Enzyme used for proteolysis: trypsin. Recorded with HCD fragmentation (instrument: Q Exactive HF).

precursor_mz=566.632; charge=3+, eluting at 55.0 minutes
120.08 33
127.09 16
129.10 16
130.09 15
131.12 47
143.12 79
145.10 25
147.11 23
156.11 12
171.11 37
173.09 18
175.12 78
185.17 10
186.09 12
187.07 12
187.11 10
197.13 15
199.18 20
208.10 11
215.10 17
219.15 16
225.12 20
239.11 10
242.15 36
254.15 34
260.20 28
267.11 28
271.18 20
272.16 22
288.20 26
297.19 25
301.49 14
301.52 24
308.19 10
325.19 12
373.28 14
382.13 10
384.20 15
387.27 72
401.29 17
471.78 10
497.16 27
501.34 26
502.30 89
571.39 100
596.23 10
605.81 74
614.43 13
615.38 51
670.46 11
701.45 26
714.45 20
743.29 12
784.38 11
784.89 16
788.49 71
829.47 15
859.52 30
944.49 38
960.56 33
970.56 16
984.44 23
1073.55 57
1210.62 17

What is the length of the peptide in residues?
It has 14 residues.

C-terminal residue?
The residue is arginine (R).

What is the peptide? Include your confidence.
* LQFVHEDDVIDVLR (very strong, 99%)

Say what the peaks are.
120.08 is imm. F; 175.12 is y1+; 225.12 is b2-NH3+; 242.15 is b2+; 271.18 is y2-NH3+; 288.20 is y2+; 308.19 is y5++; 382.13 is int HED; 384.20 is int FVH; 387.27 is y3+; 497.16 is int HEDD; 502.30 is y4+; 605.81 is y10++; 615.38 is y5+; 714.45 is y6+; 829.47 is y7+; 944.49 is y8+; 984.44 is b8+; 1073.55 is y9+; 1210.62 is y10+
Likely interfering peptide: GLTASSLGALLK, 2+, precursor 565.84. Ions: 147.11 is y1+; 171.11 is b2+; 260.20 is y2+; 272.16 is b3+; 373.28 is y3+; 501.34 is y5+; 614.43 is y6+; 788.49 is y8+; 859.52 is y9+